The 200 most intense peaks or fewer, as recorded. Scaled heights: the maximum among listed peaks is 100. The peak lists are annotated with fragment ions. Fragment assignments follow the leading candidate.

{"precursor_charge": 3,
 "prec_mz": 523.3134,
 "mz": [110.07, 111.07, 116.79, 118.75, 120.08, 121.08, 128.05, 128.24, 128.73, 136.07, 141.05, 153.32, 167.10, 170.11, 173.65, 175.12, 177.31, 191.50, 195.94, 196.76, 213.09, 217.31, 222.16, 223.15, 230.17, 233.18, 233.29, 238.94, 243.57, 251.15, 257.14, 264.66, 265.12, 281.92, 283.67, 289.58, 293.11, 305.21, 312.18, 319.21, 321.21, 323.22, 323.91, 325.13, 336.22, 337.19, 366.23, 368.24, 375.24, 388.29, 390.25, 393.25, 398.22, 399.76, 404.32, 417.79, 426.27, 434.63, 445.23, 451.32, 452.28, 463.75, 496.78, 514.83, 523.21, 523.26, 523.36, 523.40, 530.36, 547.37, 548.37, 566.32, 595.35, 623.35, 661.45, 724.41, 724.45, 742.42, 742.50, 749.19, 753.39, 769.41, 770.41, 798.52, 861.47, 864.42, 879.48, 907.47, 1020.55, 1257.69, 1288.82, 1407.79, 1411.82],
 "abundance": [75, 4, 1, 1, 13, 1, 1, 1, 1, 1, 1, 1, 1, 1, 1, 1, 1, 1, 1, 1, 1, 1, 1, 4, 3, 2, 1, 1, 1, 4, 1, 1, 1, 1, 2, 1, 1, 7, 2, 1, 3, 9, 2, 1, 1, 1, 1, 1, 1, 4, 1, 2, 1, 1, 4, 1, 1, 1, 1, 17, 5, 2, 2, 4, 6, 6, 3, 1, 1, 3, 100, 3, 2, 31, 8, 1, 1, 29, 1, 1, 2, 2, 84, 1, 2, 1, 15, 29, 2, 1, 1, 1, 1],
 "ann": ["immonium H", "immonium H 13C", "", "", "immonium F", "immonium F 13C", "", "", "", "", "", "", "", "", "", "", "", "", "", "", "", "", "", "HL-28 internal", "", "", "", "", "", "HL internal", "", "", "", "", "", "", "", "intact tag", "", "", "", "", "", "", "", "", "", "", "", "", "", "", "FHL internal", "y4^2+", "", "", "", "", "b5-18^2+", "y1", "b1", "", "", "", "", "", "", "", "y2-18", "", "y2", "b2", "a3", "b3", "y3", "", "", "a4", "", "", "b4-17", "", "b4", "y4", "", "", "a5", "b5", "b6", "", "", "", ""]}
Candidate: [TMTpro]-FNGFHLPK[TMTpro] [very high, 99%]
Molecular formula: C63[13C]14H116N14[15N]4O16; Error: +1.0 ppm; Bonds covered: 7 of 7; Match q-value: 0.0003; Protein: Cytochrome P450 2J5 (Cyp2j5, O54749); Protein's organism: Mus musculus; Order taken from the database: none

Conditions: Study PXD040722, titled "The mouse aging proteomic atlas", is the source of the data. Organism: Mus musculus. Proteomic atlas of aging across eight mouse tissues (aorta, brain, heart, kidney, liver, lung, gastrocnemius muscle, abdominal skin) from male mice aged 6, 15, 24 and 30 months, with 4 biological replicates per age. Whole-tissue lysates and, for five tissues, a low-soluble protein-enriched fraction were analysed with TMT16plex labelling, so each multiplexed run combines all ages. Recorded for this sample: strain: C57BL/6J; genotype: wild type; mixed in run: ages 6, 15, 24 and 30 months. Protein cleavage by trypsin. Instrument for these spectra: Orbitrap Fusion Lumos.